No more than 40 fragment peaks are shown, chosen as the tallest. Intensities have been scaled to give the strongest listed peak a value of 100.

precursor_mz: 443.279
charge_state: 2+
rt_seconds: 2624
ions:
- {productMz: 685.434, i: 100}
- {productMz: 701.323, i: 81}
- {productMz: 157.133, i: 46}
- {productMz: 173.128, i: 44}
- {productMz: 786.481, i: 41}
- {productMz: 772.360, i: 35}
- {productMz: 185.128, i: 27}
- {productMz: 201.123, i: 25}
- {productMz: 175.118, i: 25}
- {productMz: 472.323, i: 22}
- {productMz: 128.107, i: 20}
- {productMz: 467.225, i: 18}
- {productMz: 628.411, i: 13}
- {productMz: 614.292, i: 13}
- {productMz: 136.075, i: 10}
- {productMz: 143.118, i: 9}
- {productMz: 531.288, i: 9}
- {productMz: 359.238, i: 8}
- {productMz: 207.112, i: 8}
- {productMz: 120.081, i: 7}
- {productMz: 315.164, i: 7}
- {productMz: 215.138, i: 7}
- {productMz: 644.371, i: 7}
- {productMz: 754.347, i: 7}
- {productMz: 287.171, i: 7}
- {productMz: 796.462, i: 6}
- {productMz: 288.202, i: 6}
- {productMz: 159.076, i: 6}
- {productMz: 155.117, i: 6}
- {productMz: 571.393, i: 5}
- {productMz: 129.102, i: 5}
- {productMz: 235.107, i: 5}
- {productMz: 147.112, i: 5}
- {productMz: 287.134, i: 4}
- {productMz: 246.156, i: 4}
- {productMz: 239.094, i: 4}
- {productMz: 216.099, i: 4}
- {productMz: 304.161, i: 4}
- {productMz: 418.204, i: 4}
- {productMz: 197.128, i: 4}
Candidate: VTGGVILAR (prob. 99%)
Monoisotopic mass: 884.5444 Da
Share of listed intensity explained: 58%
Measured neutral mass: 884.543 Da
Order not shown by the fragments: none
Peak labels: 175.12 = y1; 246.16 = y2; 359.24 = y3; 472.32 = y4; 571.39 = y5; 628.41 = y6; 685.43 = y7; 786.48 = y8; 201.12 = b2; 315.16 = b4; 173.13 = a2; 287.17 = a4; 157.13 = internal LA-CO; 159.08 = internal TG; 185.13 = internal LA; 216.10 = internal TGG

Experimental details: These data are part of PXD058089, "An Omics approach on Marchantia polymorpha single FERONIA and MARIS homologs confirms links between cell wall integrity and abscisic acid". The sample material stems from Marchantia polymorpha. Recorded for this sample: run type: fraction series; material: thallus with rhizoids; pooled conditions: Tak-1, Tak-2, Mpfer-1, Mpmri-1; extract: strong cation exchange fractionation; fraction: SCX fraction 6. The proteins had been digested by trypsin. Instrument used: Q Exactive Plus. Fragmentation used: HCD.